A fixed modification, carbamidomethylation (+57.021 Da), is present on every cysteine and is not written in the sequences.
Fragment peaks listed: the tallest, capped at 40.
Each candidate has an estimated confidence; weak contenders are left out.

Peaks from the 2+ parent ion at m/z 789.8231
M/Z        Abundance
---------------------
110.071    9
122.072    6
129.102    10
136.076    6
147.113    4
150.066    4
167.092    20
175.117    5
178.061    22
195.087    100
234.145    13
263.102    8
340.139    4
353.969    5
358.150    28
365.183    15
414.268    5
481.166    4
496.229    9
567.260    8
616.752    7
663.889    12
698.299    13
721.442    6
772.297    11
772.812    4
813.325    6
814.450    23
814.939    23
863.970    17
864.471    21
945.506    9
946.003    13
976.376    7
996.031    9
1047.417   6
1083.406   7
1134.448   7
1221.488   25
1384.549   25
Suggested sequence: GHYSSAYDMAMMSK (confidence 99%)
PTMs: none | Elemental formula: C66H99N17O22S3 | Matched intensity: 60% | Bonds covered: 12 of 13 | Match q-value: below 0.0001 | Protein: serine-type D-Ala-D-Ala carboxypeptidase (BATR1942_10020, A0ABM5LYH5) | Location: 171-184 | Residues the ladder does not order: G1-H2
Peak assignments: 147.113 = y1 | 234.145 = y2 | 365.183 = y3 | 496.229 = y4 | 567.260 = y5 | 698.299 = y6 | 813.325 = y7 | 976.376 = y8 | 1047.417 = y9 | 1134.448 = y10 | 1221.488 = y11 | 1384.549 = y12 | 195.087 = b2 | 358.150 = b3 | 1083.406 = b10 | 129.102 = y1-H2O | 340.139 = b3-H2O | 167.092 = a2 | 110.071 = imm. H | 136.076 = imm. Y

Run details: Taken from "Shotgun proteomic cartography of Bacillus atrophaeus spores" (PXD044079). The sample comes from Bacillus atrophaeus ATCC 9372. Sample details: strain: ATCC 9372; material: spores; extract: SDS-PAGE single band, trypsin digest. Proteins were digested with trypsin. MS/MS acquired on Q Exactive HF.